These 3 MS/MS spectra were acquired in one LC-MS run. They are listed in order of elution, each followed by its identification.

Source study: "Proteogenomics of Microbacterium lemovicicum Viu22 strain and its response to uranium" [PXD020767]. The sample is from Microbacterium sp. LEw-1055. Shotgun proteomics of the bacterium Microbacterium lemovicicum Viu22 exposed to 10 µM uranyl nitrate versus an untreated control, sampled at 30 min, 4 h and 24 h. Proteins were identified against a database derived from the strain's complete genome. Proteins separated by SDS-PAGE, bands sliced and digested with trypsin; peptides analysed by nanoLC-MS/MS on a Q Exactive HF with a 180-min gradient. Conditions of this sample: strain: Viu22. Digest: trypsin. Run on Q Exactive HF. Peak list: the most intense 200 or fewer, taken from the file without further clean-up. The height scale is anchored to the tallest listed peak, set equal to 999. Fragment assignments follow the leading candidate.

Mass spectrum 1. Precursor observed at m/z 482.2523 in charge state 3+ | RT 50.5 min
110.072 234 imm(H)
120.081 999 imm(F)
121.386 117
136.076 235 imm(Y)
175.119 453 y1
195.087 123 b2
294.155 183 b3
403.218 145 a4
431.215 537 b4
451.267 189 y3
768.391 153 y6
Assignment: GHVHVFGPYLYR
Confidence: firm
Also possible: none
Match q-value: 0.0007; From protein: Aspartate aminotransferase family protein (DC432_14450, A0A2T7W190); Stretches of unproven order: G1-H2, V5-F6, G7-Y9, L10-Y11

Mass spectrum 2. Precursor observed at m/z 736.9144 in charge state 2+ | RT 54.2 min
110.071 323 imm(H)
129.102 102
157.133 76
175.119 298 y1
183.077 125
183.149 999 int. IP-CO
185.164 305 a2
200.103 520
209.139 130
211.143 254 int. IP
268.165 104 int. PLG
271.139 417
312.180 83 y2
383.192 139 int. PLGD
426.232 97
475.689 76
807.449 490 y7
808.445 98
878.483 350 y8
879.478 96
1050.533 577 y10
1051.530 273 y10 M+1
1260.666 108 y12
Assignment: VIPLGDAPVEAVHR
Confidence: good
Also possible: none
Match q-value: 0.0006; Stretches of unproven order: V1-I2, P3-L4, G5-D6, P8-V12

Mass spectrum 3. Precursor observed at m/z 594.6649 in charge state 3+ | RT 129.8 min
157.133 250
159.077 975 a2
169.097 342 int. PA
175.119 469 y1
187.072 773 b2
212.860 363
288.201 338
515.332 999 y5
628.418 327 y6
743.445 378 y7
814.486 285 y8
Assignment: DAATSGIPAALADLGALVR
Confidence: good
Also possible: none
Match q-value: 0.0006; Stretches of unproven order: D1-A2, A3-L11, G15-V18